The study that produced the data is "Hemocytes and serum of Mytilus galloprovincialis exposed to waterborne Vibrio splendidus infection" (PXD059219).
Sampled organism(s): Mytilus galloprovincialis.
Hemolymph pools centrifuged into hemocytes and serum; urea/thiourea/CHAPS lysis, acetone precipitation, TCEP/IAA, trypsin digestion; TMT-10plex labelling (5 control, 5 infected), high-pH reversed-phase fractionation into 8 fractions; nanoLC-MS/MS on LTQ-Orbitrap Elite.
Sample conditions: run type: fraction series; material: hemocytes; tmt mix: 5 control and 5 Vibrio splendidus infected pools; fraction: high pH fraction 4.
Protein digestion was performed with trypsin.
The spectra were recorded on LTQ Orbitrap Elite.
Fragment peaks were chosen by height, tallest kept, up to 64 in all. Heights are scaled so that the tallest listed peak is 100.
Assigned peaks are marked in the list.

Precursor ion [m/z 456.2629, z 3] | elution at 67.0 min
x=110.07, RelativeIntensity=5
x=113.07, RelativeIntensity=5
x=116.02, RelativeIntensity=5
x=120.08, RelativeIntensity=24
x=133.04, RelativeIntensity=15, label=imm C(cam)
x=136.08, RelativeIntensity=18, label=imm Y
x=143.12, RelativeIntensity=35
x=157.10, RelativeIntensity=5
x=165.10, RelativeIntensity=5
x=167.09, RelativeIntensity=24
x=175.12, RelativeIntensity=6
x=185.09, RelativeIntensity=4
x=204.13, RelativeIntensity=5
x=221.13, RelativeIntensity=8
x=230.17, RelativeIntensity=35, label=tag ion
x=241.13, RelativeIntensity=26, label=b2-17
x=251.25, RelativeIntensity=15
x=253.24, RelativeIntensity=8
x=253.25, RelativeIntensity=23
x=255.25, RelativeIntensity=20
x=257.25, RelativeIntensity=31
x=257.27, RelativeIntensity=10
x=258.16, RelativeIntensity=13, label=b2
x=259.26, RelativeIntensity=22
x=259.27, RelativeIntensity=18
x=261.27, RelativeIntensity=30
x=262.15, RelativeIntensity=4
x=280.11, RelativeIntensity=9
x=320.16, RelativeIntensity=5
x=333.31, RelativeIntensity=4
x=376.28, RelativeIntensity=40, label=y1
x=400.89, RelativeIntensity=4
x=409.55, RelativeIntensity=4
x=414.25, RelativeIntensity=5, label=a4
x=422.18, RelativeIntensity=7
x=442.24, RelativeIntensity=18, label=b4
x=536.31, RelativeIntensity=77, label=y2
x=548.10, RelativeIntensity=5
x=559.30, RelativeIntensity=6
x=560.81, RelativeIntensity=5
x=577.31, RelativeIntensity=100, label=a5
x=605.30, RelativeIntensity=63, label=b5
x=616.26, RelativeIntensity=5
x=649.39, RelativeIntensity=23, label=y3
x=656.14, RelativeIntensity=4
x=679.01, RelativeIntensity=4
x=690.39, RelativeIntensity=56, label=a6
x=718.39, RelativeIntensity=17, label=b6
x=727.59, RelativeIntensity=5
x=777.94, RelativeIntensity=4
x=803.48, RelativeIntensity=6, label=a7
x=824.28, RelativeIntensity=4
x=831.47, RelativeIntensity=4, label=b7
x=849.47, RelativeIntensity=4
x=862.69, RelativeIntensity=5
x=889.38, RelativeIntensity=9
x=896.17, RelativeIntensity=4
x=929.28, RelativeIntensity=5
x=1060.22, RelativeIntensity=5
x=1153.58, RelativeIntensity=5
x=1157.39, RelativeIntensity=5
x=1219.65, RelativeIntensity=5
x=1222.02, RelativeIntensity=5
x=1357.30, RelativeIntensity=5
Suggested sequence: TRPSYILC[Carbamidomethyl]K[TMT6plex]
Certainty: secure
PTMs: carbamidomethylation on C8 and a TMT 6/10/11-plex tag on K9
Molecular formula: C58[13C]4H104N15[15N]O16S
Precursor mass error: +2.0 ppm
Share of listed intensity explained: 54%
Bonds covered: 6 of 8
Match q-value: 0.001
Taxon: Mytilus galloprovincialis
Observed mass: 1365.767 Da